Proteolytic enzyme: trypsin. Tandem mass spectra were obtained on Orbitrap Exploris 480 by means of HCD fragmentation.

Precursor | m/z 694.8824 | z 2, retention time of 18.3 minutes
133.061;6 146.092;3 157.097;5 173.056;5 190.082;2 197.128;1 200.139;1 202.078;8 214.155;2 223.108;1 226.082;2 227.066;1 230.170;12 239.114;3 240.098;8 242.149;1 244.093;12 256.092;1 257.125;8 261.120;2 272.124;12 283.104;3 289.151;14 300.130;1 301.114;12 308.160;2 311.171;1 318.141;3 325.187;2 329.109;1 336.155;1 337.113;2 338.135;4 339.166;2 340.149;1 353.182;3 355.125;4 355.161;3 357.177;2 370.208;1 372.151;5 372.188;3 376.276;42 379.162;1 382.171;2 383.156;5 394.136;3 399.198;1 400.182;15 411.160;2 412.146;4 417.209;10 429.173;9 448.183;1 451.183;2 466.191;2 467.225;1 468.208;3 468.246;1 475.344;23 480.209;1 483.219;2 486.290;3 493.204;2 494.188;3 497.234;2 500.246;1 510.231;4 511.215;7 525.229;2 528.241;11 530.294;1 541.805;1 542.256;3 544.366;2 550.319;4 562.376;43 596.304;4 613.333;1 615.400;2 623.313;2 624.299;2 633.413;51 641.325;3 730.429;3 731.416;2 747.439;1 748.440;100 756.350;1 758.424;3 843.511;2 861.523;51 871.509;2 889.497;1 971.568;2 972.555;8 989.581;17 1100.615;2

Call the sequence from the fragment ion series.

With a charge of 2+, the precursor at m/z 694.8824 amounts to 1387.750 Da as a neutral molecule.

Stepping through the y ions from the C-terminus, beginning from water plus a proton (19.018):
y1 376.276: +357.258 = K(+229.16)
y2 475.344: +99.068 = V
y3 562.376: +87.032 = S
y4 633.413: +71.037 = A
y5 748.440: +115.027 = D
y6 861.523: +113.083 = L/I
y7 989.581: +128.058 = Q
Remainder from the last y ion to MH+: 399.18 = a stretch that the mass alone does not identify

In the b series, reading runs from the N-terminus and begins at a proton (1.007):
b? 157.097: +156.090 = a gap consistent with R, or G + V
b? 272.124: +115.027 = D
b? 400.182: +128.058 = Q
b? 528.241: +128.059 = Q
b? 641.325: +113.084 = L/I
b? 756.350: +115.025 = D

Putting the steps together: [156.090 Da]DQQLDASVK[+229.1629]. This is not a full sequence. Mass does not tell L from I, so L stands for either.

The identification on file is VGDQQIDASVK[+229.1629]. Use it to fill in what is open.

The gap of 156.090 is VG, calculated 156.090.
The whole peptide comes to 1387.751 Da, against 1387.750 measured.

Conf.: near certain
Fragment ions: 376.276 = y1 | 475.344 = y2 | 562.376 = y3 | 633.413 = y4 | 748.440 = y5 | 861.523 = y6 | 989.581 = y7 | 157.097 = b2 | 272.124 = b3 | 400.182 = b4 | 528.241 = b5 | 641.325 = b6 | 756.350 = b7 | 544.366 = y3-18 | 615.400 = y4-18 | 730.429 = y5-18 | 731.416 = y5-17 | 843.511 = y6-18 | 971.568 = y7-18 | 972.555 = y7-17 | 486.290 = y7-18^2 | 1100.615 = y8-17 | 550.319 = y8-18^2 | 382.171 = b4-18 | 383.156 = b4-17 | 510.231 = b5-18 | 511.215 = b5-17 | 623.313 = b6-18 | 624.299 = b6-17 | 372.188 = a4 | 500.246 = a5 | 613.333 = a6 | 173.056 = internal GD | 214.155 = internal QI-28 | 242.149 = internal QI | 244.093 = internal DQ | 257.125 = internal QQ | 301.114 = internal GDQ | 357.177 = internal QID | 370.208 = internal QQI | 372.151 = internal DQQ | 429.173 = internal GDQQ | 230.170 = cleaved tag